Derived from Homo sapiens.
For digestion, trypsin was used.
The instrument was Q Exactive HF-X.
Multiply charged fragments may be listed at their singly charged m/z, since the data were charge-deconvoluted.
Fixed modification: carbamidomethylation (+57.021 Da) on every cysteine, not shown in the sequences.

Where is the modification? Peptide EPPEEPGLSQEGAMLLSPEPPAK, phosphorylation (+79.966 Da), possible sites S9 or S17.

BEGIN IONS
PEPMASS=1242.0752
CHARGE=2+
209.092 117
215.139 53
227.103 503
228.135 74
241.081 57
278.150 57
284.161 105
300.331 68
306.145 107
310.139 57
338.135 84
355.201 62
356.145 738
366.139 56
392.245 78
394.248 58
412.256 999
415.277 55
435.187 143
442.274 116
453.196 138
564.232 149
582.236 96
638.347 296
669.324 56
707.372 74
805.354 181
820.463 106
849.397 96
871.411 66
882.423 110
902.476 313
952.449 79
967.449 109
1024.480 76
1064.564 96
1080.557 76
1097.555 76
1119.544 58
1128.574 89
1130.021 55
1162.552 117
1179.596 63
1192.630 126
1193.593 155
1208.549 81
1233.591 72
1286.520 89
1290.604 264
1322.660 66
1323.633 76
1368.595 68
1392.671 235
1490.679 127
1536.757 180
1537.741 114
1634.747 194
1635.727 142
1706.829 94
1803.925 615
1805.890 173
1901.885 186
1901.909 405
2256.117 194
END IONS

For y7 at 805.354, y10 at 1162.552 and y12 at 1290.604, S17 gives a match and placement on S9 gives none. The site is S17, that is, EPPEEPGLSQEGAMLLS(+79.97)PEPPAK.

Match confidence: confident, 99%
Assigned peaks: {"209.09": "b2-H2O", "227.10": "b2", "306.15": "b3-H2O", "338.14": "int. PEE-H2O", "356.15": "int. PEE", "412.26": "y4", "435.19": "b4-H2O", "453.20": "b4", "564.23": "b5-H2O", "582.24": "b5", "638.35": "y6", "707.37": "y7-H3PO4", "805.35": "y7", "820.46": "y8-H3PO4", "849.40": "b8", "902.48": "y18-H3PO4²⁺", "1064.56": "y10-H3PO4", "1128.57": "y22-H3PO4²⁺", "1162.55": "y10", "1192.63": "y12-H3PO4", "1233.59": "y11", "1290.60": "y12", "1536.76": "y15-H3PO4", "1634.75": "y15", "1803.93": "y18-H3PO4", "1901.91": "y18", "2256.12": "y22-H3PO4"}